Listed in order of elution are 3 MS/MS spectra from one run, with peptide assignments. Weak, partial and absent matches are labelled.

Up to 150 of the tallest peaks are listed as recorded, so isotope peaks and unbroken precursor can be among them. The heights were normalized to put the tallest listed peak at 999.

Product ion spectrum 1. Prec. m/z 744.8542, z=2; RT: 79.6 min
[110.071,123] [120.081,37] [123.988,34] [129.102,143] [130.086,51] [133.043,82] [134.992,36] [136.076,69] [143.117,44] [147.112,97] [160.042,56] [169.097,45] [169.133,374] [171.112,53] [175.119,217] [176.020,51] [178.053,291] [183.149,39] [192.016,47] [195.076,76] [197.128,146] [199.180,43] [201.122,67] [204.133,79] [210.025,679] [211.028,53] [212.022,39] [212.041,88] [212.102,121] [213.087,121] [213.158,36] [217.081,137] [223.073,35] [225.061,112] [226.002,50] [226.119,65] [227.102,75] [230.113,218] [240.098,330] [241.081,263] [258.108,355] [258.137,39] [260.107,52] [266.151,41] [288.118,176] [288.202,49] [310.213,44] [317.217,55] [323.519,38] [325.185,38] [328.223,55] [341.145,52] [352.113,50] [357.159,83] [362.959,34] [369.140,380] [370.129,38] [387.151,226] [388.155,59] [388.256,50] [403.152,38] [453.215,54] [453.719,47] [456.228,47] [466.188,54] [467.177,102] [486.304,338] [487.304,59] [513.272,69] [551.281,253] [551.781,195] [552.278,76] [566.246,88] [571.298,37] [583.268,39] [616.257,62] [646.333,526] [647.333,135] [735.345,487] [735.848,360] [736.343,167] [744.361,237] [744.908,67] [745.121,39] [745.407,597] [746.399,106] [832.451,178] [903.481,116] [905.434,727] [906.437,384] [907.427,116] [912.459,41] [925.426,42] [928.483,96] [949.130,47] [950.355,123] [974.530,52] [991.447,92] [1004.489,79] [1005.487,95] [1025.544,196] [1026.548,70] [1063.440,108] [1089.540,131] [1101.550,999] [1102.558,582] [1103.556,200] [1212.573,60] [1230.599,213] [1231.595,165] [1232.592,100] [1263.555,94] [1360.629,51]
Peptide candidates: none found
Precursor neutral mass: 1487.694 Da
Seems to contain ions of: TDALDAAGNTTAAIGK (2+, m/z 745.38): y1 at 147.112, y2 at 204.133, b2 at 217.081, b3 at 288.118, y3 at 317.217, y4 at 388.256, y9 at 832.451, y11 at 974.530

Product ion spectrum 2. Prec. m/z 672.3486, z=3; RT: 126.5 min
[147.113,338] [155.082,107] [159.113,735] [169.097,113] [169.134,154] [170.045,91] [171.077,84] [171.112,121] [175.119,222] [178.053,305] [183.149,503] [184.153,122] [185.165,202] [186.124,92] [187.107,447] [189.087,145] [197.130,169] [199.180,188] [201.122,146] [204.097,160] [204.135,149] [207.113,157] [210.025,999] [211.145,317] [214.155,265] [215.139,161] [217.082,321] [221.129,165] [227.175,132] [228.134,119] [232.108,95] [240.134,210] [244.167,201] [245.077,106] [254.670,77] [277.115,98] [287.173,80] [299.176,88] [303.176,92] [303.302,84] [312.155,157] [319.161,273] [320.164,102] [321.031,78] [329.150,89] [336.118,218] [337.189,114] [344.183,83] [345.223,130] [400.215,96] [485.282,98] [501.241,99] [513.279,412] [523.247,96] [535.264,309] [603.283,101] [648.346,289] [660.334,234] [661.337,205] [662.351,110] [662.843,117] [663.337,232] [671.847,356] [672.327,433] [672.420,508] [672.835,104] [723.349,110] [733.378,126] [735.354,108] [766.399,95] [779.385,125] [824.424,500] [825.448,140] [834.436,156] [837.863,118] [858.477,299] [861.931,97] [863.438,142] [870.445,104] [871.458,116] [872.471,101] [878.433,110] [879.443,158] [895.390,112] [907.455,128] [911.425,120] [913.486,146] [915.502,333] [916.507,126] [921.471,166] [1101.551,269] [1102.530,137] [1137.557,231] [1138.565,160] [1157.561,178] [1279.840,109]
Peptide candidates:
- RGEAVPVDFEGPILVC[+57.0215]TR (probable)
Precursor neutral mass: 2014.024 Da
Residues the ladder does not order: R1-V5, P6-D8, F9-E10, P12-I13, V15-C16
Explained peaks: b8 at 824.424, b5 at 513.279, y8 at 915.502, y4 at 535.264, y7 at 858.477, y5 at 648.346, y1 at 175.119, b11 at 1157.561, y17-NH3^2 at 921.471, y8 13C at 916.507, b16^2 at 870.445, a5 at 485.282, b16-NH3^2 at 861.931

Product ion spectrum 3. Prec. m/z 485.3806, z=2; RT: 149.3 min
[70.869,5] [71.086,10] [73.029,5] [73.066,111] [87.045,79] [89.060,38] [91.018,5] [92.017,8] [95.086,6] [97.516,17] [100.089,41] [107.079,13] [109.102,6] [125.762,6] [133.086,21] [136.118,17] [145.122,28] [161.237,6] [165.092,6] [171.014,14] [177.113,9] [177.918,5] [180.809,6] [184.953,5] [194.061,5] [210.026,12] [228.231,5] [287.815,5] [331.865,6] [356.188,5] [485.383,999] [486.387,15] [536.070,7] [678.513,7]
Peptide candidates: no confident match
Precursor neutral mass: 968.747 Da

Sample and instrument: The origin of the sample is Arabidopsis thaliana. GFP-AGO1 was immunoprecipitated from Arabidopsis seedlings after 1 h heat stress at 37°C and its interacting proteins were identified by mass spectrometry. Enrichment was measured against Col-0 and GFP-only control IPs. Experimental condition: material: seedlings, GFP immunoprecipitate. Digestion: trypsin. What were the spectra measured on? Q Exactive Plus.